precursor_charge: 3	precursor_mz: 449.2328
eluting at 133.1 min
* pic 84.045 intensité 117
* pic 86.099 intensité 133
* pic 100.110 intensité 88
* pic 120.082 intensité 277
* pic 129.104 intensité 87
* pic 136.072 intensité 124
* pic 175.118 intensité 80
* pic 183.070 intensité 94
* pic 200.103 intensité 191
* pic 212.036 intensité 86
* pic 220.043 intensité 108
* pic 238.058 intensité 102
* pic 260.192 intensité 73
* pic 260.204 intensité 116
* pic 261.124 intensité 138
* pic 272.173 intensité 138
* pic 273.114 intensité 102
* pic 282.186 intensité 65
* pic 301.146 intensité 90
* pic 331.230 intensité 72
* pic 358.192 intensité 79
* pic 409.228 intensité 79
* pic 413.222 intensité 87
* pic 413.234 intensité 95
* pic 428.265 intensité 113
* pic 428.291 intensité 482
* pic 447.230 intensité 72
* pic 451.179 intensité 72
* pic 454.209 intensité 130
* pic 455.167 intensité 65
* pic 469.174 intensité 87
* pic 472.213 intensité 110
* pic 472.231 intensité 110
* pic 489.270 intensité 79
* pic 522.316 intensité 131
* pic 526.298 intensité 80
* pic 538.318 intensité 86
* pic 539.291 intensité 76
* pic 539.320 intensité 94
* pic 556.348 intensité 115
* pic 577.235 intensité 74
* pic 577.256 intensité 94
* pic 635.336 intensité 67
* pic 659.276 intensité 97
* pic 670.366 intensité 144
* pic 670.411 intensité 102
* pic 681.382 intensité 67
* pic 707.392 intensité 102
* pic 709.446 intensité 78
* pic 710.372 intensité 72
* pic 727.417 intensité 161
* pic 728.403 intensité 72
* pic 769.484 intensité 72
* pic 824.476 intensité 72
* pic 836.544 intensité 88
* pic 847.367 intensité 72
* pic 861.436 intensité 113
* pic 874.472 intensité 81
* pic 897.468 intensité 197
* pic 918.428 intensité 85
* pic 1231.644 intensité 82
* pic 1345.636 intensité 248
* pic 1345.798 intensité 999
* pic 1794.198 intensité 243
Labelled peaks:
y2 260.192
y3 331.230
y4 428.291
y5 556.348
y6 670.366
y7 727.417
y8 874.472
b2 200.103
b3 301.146
b5 472.213
b9 918.428
y1-H2O 129.104
y5-NH3 539.320
y7-NH3 710.372
b2-NH3 183.070
b5-H2O 454.209
b7-NH3 659.276
int(TGN) 273.114
imm(Q-NH3) 84.045
imm(L/I) 86.099
imm(F) 120.082
Possible sequences:
  AQTGNFGNQPALK (high, 90%)
Modified residues: none
Backbone bonds with an ion: 9 of 12
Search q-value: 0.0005
Observed mass: 1344.677 Da

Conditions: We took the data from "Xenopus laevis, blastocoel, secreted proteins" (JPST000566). Taxonomy: Xenopus laevis. NanoLC-MS/MS with miniaturized spray columns on Orbitrap Fusion Lumos, TripleTOF 5600 or Q Exactive. Proteolysis was carried out with trypsin.